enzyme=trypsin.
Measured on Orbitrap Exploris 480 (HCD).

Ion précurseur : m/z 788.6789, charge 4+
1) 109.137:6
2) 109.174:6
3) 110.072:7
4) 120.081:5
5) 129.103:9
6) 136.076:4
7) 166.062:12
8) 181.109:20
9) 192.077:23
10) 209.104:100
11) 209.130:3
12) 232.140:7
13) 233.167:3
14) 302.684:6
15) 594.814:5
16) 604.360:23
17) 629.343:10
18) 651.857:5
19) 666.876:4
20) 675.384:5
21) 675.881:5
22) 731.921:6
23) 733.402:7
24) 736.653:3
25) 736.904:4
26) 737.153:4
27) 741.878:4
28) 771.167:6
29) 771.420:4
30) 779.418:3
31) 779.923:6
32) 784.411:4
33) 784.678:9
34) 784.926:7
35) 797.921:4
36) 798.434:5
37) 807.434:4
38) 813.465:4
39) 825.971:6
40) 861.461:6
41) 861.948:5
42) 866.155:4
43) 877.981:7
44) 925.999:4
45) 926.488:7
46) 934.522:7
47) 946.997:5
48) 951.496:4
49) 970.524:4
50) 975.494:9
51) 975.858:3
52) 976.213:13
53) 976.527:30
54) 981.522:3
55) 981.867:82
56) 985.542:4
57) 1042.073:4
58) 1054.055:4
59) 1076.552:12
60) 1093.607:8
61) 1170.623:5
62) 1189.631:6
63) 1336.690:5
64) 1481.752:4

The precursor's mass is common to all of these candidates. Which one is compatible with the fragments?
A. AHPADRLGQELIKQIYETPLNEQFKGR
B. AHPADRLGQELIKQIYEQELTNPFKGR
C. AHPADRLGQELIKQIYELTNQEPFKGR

C

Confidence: 99%
Fragment annotation: y2 (232.140), y5 (604.360), y5++ (302.684), y6 (733.402), y7 (861.461), y8 (975.494), y9 (1076.552), y10 (1189.631), y12 (1481.752), y13++ (797.921), y14++ (861.948), y15++ (925.999), y25+++ (981.867), y25++++ (736.653), b2 (209.104), b11++ (594.814), b14++ (779.418), b11-H2O (1170.623), a2 (181.109), precursor-NH3++++ (784.411), imm H (110.072), imm F (120.081), imm Y (136.076), y25++++ isotope (736.904), y25++++ 2nd isotope (737.153), b14++ isotope (779.923)